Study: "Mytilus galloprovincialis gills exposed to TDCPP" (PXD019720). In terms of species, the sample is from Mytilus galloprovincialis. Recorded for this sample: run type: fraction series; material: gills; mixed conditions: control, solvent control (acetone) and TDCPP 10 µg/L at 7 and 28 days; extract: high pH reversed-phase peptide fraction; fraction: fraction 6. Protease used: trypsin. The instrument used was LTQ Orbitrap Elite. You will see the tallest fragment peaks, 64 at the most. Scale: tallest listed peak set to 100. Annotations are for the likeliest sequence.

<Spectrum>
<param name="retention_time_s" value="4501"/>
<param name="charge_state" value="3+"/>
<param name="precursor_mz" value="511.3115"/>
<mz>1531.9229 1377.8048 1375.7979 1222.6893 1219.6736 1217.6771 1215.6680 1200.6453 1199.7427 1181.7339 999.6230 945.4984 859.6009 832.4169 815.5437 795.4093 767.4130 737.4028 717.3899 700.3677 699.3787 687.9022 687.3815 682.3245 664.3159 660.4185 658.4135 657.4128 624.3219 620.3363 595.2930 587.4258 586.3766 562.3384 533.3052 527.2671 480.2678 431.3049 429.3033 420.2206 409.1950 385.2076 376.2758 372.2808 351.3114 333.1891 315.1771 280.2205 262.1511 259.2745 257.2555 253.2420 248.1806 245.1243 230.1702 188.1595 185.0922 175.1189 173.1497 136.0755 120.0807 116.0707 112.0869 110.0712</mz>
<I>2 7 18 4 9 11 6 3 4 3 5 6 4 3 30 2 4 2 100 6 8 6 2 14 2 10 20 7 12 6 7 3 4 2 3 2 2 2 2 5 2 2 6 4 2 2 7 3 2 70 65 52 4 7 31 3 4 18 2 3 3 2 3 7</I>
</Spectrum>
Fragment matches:
y1 +R: 175.12
y2 +S: 262.15
y3 +A: 333.19
y4 +S: 420.22
y5 +L: 533.31
y6 +S: 620.34
y7 +P: 717.39
y8 +D: 832.42
y9 +L: 945.50
b1 +(+229.16)-K(+229.16): 587.43
b3 +LD: 815.54
b5 +PS: 999.62
b7 +LS: 1199.74
y2-NH3: 245.12
y3-H2O: 315.18
y7-H2O: 699.38
y7-NH3: 700.37
b7-H2O: 1181.73
p: 1531.92
internal PSLS: 385.21
Imm-R-NH3: 112.09
tag ion: 230.17
Top candidate: (+229.16)-K(+229.16)LDPSLSASR - firm
Modifications: a TMT 6/10/11-plex tag on the N-terminus and a TMT 6/10/11-plex tag on K1
Calculated monoisotopic mass: 1530.9135 Da
Matched intensity: 39%
Cleavages seen: 9 of 9
From protein: Spectrin alpha (MGAL_10B045158, A0A8B6D810)
Residues: 1038-1047
Species: Mytilus galloprovincialis
Precursor neutral mass: 1530.913 Da
Order not shown by the fragments: none